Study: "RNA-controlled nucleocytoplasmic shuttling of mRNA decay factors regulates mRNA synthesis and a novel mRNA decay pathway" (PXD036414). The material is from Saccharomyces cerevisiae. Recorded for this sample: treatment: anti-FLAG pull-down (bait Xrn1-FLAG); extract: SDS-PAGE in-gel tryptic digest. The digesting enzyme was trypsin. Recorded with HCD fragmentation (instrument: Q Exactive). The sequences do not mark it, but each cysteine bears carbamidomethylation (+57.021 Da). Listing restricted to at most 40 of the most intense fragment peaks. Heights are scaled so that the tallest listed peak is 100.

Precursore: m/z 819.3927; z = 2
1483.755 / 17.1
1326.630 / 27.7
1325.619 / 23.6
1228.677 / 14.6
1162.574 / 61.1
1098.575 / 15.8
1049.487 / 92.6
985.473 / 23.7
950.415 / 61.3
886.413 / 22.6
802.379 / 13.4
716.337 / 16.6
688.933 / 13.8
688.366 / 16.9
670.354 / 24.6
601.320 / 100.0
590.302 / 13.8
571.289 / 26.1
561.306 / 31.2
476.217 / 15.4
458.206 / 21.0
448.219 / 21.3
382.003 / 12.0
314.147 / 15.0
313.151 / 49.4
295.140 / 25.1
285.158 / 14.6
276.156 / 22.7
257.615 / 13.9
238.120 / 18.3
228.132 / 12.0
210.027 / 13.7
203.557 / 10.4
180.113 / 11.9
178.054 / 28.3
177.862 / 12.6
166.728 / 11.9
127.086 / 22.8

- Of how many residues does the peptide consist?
  15 residues.

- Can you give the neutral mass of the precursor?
  1636.771 Da; that is (m/z − 1.00728) times 2.

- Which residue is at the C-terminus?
  K (lysine).

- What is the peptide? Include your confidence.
    GPGTYIVSM[Oxidation]DPEVEK (99%)

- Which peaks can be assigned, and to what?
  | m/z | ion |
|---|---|
| 601.320 | y5 |
| 1049.487 | y9 |
| 950.415 | y8 |
| 1162.574 | y10 |
| 313.151 | b4 |
| 1326.630 | y11 isotope |
| 571.289 | b6-H2O |
| 295.140 | b4-H2O |
| 670.354 | b7-H2O |
| 1325.619 | y11 |
| 127.086 | a2 |
| 276.156 | y2 |
| 886.413 | y8-CH4SO |
| 448.219 | a5 |
| 458.206 | b5-H2O |
| 688.366 | b7 |
| 716.337 | y6 |
| 1098.575 | y10-CH4SO |
| 476.217 | b5 |
| 285.158 | a4 |

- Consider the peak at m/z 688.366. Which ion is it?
  The peak at m/z 688.366 is assigned to b7, which represents the first 7 residues (GPGTYIV), charge 1+.

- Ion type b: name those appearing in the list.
  b4, b5 and b7.

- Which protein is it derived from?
  RNA polymerase-associated protein LEO1 (LEO1, P38439), residues 317 to 331.

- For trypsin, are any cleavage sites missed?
  Missed cleavages: none.